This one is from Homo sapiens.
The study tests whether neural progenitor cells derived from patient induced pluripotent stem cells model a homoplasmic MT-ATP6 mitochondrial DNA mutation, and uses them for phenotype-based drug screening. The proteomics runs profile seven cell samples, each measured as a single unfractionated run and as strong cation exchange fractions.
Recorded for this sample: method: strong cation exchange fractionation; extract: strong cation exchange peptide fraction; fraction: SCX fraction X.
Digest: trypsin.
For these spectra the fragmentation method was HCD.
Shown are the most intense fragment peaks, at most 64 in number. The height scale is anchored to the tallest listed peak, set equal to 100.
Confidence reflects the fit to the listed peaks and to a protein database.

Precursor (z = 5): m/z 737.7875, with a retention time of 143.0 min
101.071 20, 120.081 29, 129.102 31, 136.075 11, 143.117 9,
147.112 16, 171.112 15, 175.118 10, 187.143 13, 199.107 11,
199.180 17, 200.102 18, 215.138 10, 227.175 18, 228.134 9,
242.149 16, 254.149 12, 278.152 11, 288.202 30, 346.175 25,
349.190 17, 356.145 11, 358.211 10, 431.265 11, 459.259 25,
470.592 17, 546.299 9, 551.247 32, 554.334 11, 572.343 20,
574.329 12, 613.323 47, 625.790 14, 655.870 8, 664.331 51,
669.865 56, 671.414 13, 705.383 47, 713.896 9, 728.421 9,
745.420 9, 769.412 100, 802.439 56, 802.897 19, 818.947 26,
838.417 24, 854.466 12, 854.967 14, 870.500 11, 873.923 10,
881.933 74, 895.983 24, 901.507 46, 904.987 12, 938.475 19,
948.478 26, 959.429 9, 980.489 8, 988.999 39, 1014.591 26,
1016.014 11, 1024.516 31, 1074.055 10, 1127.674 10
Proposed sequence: KQSKPVTTPEEIAQVATISANGDKEIGNIISDAMK as its M+1 isotope (prob. 0.90)
Modified residues: none
Theoretical neutral mass: 3682.9088 Da
From protein: 60 kDa heat shock protein, mitochondrial (HSPD1, P10809)
Location: 157-191
Taxon: Homo sapiens
Observed mass: 3683.901 Da (M+1 peak)
Peak assignments: [(147.112, "y1"), (278.152, "y2"), (349.190, "y3"), (551.247, "y5"), (664.331, "y6"), (948.478, "y9"), (802.897, "y15^2+"), (838.417, "y16^2+"), (881.933, "y17^2+"), (938.475, "y18^2+"), (988.999, "y19^2+"), (1024.516, "y20^2+"), (1074.055, "y21^2+"), (870.500, "b8"), (613.323, "b11^2+"), (669.865, "b12^2+"), (705.383, "b13^2+"), (470.592, "b13^3+"), (769.412, "b14^2+"), (818.947, "b15^2+"), (546.299, "b15^3+"), (854.466, "b16^2+"), (904.987, "b17^2+"), (129.102, "y1-H2O"), (980.489, "y19-NH3^2+"), (120.081, "b2-H2O^2+"), (228.134, "b4-NH3^2+"), (895.983, "b17-H2O^2+"), (143.117, "int(VA-CO)"), (171.112, "int(VA)"), (187.143, "int(TI-CO)"), (199.107, "int(TP)"), (199.180, "int(II-CO)"), (200.102, "int(AQ)"), (215.138, "int(TI)"), (227.175, "int(II)"), (356.145, "int(PEE)"), (101.071, "Q immonium"), (854.967, "b16^2+ 13C")]